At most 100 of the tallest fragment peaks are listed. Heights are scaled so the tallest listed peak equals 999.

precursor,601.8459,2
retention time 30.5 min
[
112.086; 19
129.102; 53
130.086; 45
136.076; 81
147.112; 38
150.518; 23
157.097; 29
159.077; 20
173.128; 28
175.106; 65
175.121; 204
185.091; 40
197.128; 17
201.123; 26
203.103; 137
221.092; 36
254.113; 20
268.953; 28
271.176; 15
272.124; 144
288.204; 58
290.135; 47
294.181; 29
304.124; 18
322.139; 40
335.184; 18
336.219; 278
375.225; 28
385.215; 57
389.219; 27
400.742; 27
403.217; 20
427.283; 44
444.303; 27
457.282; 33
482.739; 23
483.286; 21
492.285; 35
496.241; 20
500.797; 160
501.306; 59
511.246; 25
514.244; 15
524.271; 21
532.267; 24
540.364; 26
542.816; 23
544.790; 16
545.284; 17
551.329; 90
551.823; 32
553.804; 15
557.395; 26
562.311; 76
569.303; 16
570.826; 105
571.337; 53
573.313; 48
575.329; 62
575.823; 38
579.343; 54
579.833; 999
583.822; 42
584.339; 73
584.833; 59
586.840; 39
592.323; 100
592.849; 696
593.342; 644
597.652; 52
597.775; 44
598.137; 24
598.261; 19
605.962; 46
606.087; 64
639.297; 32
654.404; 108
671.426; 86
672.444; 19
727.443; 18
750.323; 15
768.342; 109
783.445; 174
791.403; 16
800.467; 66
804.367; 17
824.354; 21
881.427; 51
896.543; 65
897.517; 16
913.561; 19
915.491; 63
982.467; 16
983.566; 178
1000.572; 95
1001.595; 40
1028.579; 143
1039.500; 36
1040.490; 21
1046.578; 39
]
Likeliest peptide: TTSIENLRLR
Chance of being right: 0.99
Other candidates: n/a
Molecular formula: C50H91N17O17 | Theoretical neutral mass: 1201.6779 Da | Precursor error: -0.5 ppm | Intensity explained: 55% | Cleavages seen: 9 of 9 | Measured neutral mass: 1201.677 Da | Residues whose order the peaks leave open: none
Identified fragments:
m/z 112.086: imm(R-NH3)
m/z 173.128: int(SI-CO)
m/z 175.106: a2
m/z 175.121: y1
m/z 185.091: b2-H2O
m/z 201.123: int(SI)
m/z 203.103: b2
m/z 271.176: y2-NH3
m/z 272.124: b3-H2O
m/z 288.204: y2
m/z 290.135: b3
m/z 336.219: y5++
m/z 375.225: a4
m/z 385.215: b4-H2O
m/z 400.742: y6++
m/z 403.217: b4
m/z 427.283: y3-NH3
m/z 444.303: y3
m/z 457.282: y7++
m/z 492.285: y8-NH3++
m/z 500.797: y8++
m/z 514.244: b5-H2O
m/z 532.267: b5
m/z 540.364: y4-NH3
m/z 542.816: y9-NH3++
m/z 551.329: y9++
m/z 557.395: y4
m/z 592.849: precursor-H2O++
m/z 593.342: precursor-NH3++
m/z 654.404: y5-NH3
m/z 671.426: y5
m/z 783.445: y6-NH3
m/z 800.467: y6
m/z 896.543: y7-NH3
m/z 913.561: y7
m/z 915.491: b8
m/z 983.566: y8-NH3
m/z 1000.572: y8
m/z 1028.579: b9

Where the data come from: Conditions of this sample: run type: standard. Acquired with HCD fragmentation. Material: synthetic peptides.